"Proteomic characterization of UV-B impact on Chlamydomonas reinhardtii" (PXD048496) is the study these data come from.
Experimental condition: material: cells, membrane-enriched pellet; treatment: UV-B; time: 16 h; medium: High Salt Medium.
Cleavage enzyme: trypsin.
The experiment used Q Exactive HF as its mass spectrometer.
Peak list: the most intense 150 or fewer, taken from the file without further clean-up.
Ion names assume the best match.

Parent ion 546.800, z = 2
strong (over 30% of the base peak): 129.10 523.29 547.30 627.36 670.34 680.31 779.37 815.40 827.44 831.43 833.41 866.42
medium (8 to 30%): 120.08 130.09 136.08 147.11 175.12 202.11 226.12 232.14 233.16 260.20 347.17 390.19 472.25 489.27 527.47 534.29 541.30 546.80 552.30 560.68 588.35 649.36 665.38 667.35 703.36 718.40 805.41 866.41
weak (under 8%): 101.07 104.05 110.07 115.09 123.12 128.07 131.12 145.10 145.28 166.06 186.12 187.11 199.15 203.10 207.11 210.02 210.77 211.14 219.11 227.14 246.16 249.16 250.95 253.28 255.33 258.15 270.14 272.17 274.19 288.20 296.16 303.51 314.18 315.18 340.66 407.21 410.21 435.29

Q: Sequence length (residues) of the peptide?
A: Number of residues: 9.

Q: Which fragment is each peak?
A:
- y1, 147.11
- y2, 260.20
- y4, 552.30
- y5, 665.38
- b1, 128.07
- b5, 541.30
- b6, 670.34
- b7, 833.41
- y1-H2O, 129.10
- y1-NH3, 130.09
- y4-H2O, 534.29
- b4-H2O, 410.21
- b5-H2O, 523.29
- b7-H2O, 815.40
- a7, 805.41
- immonium Y, 136.08

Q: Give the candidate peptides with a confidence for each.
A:
#1 [Formyl]-VGDKIEYIK [0.90]

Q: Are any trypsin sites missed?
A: Yes: after K4 (1 in all).

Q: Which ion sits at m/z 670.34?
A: You are looking at b6 at m/z 670.34, which corresponds to the first 6 residues (VGDKIE), charge 1+.

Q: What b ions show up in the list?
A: b1, b5, b6 and b7.